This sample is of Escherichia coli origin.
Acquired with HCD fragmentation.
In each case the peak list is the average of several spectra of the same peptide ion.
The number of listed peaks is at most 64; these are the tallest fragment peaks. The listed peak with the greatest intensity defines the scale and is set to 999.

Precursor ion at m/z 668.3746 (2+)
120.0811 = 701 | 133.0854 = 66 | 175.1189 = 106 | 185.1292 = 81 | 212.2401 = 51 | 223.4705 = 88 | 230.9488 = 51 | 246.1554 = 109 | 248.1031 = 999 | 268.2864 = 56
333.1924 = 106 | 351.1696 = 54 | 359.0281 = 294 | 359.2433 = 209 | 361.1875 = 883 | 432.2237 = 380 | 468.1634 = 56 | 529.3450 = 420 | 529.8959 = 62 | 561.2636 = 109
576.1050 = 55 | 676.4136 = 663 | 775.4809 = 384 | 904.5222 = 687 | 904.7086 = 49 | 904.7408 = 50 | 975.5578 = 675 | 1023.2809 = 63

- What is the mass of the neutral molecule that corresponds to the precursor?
  In daltons, 1334.735, from (m/z − 1.00728) × 2.

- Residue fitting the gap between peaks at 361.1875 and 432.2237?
  The gap amounts to 71.0362; the matching residue is alanine (A) at residue mass 71.0371.

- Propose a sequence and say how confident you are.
  * [Carbamyl]-GFLAEVFGILAR: 0.99

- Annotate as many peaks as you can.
  immonium F at 120.08 | y(1) at 175.12 | internal LA at 185.13 | y(2) at 246.16 | b(2) at 248.10 | a(3) at 333.19 | y(3) at 359.24 | b(3) at 361.19 | b(4) at 432.22 | y(5) at 529.35 | b(5) at 561.26 | y(6) at 676.41 | y(7) at 775.48 | y(8) at 904.52 | y(9) at 975.56